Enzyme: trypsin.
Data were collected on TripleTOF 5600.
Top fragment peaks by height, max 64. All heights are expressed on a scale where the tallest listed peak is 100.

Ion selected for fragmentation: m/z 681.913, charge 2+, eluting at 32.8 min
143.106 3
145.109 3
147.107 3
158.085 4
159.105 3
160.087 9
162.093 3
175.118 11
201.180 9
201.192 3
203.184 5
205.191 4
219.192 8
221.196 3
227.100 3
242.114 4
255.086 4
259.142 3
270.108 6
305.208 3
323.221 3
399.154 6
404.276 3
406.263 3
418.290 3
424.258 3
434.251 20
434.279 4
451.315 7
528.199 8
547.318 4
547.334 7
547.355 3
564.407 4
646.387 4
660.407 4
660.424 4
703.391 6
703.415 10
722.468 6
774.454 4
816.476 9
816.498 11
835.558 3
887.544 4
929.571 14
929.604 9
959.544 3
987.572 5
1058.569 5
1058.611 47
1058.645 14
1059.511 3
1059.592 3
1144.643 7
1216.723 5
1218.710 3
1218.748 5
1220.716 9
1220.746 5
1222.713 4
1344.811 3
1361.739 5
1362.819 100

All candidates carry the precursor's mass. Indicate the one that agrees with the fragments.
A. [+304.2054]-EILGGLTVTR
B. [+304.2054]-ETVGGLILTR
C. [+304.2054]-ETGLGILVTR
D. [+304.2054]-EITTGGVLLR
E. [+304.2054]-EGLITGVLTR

A.

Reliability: near certain
Peak labels:
175.118,y1
646.387,y6
703.415,y7
816.498,y8
929.571,y9
434.251,b1
547.334,b2
660.424,b3
774.454,b5
887.544,b6
259.142,y2-NH3
406.263,a1
1362.819,precursor